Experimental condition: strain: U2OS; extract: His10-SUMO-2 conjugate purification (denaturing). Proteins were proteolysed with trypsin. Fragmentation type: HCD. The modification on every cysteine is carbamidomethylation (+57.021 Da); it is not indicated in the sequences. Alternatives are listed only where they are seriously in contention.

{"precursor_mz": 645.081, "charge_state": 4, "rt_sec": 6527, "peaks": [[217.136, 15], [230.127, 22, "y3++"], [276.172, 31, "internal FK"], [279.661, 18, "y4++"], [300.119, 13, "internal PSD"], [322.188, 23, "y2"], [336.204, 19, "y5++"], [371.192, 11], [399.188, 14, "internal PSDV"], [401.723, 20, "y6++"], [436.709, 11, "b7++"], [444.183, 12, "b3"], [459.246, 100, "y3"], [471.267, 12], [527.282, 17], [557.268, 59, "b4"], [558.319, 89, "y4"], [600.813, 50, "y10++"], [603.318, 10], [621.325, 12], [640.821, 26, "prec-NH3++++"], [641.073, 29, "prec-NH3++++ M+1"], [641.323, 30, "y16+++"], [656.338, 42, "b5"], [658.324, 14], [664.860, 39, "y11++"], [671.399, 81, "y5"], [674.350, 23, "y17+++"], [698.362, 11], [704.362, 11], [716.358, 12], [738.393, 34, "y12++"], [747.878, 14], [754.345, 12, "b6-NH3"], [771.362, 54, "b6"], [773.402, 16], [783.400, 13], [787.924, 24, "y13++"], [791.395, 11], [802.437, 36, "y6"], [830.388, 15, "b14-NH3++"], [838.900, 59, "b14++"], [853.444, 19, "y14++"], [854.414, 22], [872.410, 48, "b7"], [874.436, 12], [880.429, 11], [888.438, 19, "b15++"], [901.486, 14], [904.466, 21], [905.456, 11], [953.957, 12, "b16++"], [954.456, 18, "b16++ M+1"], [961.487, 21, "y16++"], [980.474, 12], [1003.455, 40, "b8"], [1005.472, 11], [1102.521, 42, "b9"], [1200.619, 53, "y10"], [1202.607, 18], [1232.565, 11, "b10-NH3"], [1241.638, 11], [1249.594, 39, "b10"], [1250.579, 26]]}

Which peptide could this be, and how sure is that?
[+43.0058]-REDIVDTMVFKPSDVMLVHFR
Estimated probability: 99%

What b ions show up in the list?
b3, b4, b5, b6, b7, b8, b9, b10, b14, b15 and b16.

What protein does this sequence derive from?
Ataxin-2-like protein (ATXN2L, Q8WWM7), residues 176 to 196.

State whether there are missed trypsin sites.
Missed sites: 1, after R1.

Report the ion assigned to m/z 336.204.
Peak at m/z 336.204, assigned y5++: the last 5 residues (LVHFR), charge 2+.